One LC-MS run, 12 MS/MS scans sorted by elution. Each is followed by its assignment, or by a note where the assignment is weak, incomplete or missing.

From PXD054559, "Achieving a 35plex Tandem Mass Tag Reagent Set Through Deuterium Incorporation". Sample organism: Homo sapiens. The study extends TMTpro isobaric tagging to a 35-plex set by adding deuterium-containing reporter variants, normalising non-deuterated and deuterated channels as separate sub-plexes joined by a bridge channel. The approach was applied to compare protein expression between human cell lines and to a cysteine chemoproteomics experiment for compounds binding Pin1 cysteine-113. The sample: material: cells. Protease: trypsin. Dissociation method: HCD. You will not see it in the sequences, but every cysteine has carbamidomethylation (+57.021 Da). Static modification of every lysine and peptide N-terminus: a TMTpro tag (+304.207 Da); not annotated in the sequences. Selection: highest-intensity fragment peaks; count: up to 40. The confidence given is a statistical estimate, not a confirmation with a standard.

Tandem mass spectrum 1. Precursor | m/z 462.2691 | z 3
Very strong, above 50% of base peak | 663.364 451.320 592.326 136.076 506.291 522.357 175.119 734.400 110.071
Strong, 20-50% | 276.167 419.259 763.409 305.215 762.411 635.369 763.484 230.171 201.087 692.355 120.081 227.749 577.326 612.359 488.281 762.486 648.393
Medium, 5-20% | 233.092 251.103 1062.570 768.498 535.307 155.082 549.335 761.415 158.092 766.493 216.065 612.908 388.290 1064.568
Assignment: TEGAAEAK (probable, 95%)
Chemical formula: C47[13C]14H103N11[15N]4O20 | Mass error: -0.0 ppm | Matched intensity: 35% | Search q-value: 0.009 | Neutral mass: 1383.785 Da
Peak annotations: 451.32: y1 | 522.36: y2 | 535.31: b2 | 592.33: b3 | 663.36: b4 | 734.40: b5 | 635.37: a4 | 305.22: intact tag

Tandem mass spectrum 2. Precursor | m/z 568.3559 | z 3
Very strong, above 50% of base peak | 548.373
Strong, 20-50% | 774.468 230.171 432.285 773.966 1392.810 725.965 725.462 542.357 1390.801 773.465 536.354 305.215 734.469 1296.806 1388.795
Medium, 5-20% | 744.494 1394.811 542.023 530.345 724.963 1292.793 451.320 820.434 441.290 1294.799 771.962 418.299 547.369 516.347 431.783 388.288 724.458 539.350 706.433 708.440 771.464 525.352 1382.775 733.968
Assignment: ISEADKK (possible, 45%); else none of these (possible, 55%)
Neutral mass: 1702.046 Da
Peak annotations: 451.32: y1 | 418.30: b1 | 820.43: b5 | 305.22: intact tag

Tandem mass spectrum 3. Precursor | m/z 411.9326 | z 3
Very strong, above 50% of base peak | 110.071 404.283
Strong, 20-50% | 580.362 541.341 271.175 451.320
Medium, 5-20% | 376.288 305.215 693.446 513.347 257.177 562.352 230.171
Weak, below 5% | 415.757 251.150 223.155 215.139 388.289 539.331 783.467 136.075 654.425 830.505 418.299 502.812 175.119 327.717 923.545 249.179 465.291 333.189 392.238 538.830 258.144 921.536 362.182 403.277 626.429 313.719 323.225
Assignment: no confident match
Neutral mass: 1232.776 Da

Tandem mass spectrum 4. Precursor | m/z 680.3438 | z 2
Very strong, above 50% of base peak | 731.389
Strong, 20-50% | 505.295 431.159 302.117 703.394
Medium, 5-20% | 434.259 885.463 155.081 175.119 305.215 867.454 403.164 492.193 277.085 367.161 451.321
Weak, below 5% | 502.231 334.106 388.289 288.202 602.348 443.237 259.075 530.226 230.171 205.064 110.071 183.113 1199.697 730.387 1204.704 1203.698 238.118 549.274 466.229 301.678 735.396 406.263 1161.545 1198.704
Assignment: none found
Neutral mass: 1358.673 Da

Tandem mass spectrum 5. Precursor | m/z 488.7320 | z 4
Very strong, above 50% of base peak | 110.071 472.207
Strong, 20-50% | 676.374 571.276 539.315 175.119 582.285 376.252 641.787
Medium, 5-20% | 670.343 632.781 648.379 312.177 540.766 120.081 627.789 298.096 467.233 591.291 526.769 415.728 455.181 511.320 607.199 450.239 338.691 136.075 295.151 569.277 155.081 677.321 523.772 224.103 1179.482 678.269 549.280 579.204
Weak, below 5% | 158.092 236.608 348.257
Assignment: unknown
Neutral mass: 1950.899 Da

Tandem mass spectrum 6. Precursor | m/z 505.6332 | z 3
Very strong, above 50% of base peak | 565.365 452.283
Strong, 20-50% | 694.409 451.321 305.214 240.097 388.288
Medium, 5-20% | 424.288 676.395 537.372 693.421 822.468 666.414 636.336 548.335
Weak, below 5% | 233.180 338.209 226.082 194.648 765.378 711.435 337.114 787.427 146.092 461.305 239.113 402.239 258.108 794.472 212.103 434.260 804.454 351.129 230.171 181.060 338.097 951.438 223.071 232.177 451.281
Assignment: FLEQQNK (likely, 65%); else none of these (unlikely, 35%)
Neutral mass: 1513.878 Da
Peak annotations: 451.32: y1 | 693.42: y3 | 452.28: b1 | 565.37: b2 | 694.41: b3 | 822.47: b4 | 548.34: y2-17 | 676.40: b3-18 | 804.45: b4-18 | 424.29: a1 | 537.37: a2 | 666.41: a3 | 794.47: a4 | 240.10: int(EQ-18) | 258.11: int(EQ) | 305.21: intact tag

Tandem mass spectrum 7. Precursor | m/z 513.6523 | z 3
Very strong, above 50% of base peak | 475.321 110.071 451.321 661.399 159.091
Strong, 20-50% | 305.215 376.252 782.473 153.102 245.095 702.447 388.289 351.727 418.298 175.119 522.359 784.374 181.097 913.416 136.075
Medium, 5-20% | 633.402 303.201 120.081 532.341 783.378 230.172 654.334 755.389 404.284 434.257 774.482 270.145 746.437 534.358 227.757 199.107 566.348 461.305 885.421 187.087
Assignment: IGGIGASEVK (likely, 70%); else none of these (unlikely, 30%)
Neutral mass: 1537.935 Da
Peak annotations: 451.32: y1 | 418.30: b1 | 475.32: b2 | 532.34: b3 | 702.45: b5 | 305.22: intact tag

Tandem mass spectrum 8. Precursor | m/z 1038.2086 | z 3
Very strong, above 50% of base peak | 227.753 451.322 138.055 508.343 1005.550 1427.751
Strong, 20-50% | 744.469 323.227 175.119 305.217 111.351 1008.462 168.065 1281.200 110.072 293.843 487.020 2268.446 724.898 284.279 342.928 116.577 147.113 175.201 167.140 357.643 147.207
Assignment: none found
Neutral mass: 3111.604 Da

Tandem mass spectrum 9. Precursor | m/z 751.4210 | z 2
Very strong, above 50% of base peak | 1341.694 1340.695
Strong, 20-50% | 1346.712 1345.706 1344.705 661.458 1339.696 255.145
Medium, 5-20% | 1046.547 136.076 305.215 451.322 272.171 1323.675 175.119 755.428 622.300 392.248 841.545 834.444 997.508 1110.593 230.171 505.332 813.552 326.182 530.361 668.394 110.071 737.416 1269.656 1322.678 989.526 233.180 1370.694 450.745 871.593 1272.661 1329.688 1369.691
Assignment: SLYSYAGLAPR (probable, 90%)
Chemical formula: C63[13C]7H109N15[15N]2O19 | Mass error: +0.9 ppm | Matched intensity: 29% | Neutral mass: 1500.827 Da
Peak annotations: 175.12: y1 | 272.17: y2 | 834.44: y8 | 997.51: y9 | 1110.59: y10 | 392.25: b1 | 505.33: b2 | 668.39: b3 | 755.43: b4 | 989.53: b6 | 1046.55: b7 | 255.15: y2-17 | 326.18: y3-17 | 737.42: b4-18 | 136.08: Imm-Y | 305.22: intact tag

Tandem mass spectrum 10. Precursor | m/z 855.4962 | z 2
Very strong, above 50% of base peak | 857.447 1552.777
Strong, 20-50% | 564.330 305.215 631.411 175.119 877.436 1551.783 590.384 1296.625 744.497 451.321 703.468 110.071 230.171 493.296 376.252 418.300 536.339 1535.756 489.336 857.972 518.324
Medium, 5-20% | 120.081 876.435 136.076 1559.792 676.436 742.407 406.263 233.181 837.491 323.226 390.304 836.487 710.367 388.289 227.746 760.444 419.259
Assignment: no confident match
Neutral mass: 1708.978 Da

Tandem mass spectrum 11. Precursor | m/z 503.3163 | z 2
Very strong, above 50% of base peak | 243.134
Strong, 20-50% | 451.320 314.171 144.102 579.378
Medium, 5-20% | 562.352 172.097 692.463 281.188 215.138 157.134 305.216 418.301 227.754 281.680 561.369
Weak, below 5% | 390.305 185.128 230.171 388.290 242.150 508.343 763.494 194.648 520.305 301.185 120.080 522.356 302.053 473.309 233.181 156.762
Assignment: no confident match
Neutral mass: 1004.618 Da

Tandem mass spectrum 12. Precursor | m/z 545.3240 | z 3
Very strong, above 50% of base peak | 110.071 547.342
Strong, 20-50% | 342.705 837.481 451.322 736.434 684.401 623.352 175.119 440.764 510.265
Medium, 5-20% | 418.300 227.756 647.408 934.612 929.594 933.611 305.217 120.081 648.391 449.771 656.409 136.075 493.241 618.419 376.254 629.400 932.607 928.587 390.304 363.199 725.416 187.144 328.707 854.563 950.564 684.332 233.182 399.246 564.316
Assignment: LEHLTLIFSTR (confident, 99%)
Chemical formula: C69[13C]7H125N17[15N]2O20 | Mass error: -1.4 ppm | Matched intensity: 70% | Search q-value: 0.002 | Neutral mass: 1632.950 Da
Peak annotations: 175.12: y1 | 363.20: y3 | 510.27: y4 | 623.35: y5 | 736.43: y6 | 837.48: y7 | 950.56: y8 | 418.30: b1 | 547.34: b2 | 684.40: b3 | 342.71: b3^2 | 399.25: b4^2 | 449.77: b5^2 | 493.24: y4-17 | 440.76: b5-18^2 | 390.30: a1 | 656.41: a3 | 110.07: Imm-H | 120.08: Imm-F | 305.22: intact tag